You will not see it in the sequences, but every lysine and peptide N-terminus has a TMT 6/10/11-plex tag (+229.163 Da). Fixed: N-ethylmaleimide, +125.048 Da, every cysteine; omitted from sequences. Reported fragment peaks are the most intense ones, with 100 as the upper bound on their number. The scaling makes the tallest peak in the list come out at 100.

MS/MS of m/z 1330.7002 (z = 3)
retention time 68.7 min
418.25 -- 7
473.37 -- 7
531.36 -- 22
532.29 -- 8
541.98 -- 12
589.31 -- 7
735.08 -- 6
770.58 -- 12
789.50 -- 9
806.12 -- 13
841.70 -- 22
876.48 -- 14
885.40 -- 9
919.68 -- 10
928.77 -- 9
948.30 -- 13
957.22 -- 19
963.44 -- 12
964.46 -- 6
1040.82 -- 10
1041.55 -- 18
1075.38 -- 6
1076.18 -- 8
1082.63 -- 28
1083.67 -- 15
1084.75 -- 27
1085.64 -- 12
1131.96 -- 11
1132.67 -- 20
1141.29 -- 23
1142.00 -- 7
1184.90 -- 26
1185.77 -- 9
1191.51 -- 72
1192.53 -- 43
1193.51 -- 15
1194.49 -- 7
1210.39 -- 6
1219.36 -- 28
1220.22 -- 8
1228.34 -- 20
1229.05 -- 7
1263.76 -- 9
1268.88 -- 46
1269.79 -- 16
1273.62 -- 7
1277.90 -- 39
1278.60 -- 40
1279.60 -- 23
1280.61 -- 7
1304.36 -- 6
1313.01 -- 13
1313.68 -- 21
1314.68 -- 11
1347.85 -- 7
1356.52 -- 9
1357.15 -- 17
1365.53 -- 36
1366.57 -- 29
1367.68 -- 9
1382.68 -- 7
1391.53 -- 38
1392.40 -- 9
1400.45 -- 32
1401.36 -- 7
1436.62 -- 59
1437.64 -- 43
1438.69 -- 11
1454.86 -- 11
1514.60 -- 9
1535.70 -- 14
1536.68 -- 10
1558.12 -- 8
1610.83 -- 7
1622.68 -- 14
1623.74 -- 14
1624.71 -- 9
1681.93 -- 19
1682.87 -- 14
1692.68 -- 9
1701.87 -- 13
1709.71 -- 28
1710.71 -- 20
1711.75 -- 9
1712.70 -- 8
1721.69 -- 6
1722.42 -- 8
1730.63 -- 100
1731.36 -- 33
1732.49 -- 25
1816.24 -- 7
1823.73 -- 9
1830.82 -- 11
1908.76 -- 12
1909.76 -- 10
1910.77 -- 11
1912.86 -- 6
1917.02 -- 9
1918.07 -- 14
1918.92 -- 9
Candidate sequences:
#1 TSLPPKPGTMAAASSGPASLSSVASSPMSSSLGTAGQR (prob. 99%)
Mods: only the fixed ones
Calculated monoisotopic mass: 3989.0604 Da
Backbone bonds with an ion: 23 of 37
Source protein: SH3 domain-containing kinase-binding protein 1 (Sh3kbp1, Q8R550)
Position in protein: 591-628
Organism: Mus musculus
Matched peaks: b2 (418.25), b3 (531.36), b6^2 (541.98), y6 (589.31), b10^2 (735.08), b11^2 (770.58), y8 (789.50), b12^2 (806.12), b13^2 (841.70), y9 (876.48), b16^2 (957.22), y10 (963.44), y10 M+1 (964.46), b18^2 (1041.55), b6 (1082.63), b6 M+1 (1083.67), b19^2 (1084.75), b20^2 (1141.29), b21^2 (1184.90), y12 (1191.51), y12 M+1 (1192.53), b22^2 (1228.34), b23-H2O^2 (1268.88), b23^2 (1277.90), y13 (1278.60), y13 M+1 (1279.60), b24-H2O^2 (1304.36), b24^2 (1313.68), b25-H2O^2 (1347.85), b25^2 (1357.15), y14 (1365.53), y14 M+1 (1366.57), b26^2 (1400.45), y15 (1436.62), y15 M+1 (1437.64), y32^2 (1454.86), y16 (1535.70), y16 M+1 (1536.68), b12 (1610.83), y17 (1622.68), y17 M+1 (1623.74), b13 or y34^2 (1681.93), b32^2 (1701.87), y18 (1709.71), y18 M+1 (1710.71), y35^2 (1730.63), y37^2 (1830.82), b37^2 (1908.76), b16 (1912.86)

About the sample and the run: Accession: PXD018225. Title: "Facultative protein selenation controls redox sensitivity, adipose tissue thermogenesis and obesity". The sample was prepared from Mus musculus. Digest: trypsin. The measurements used LTQ Orbitrap Velos as the mass spectrometer and CID for fragmentation. Fragment masses are of low resolution, good to about 0.5 m/z.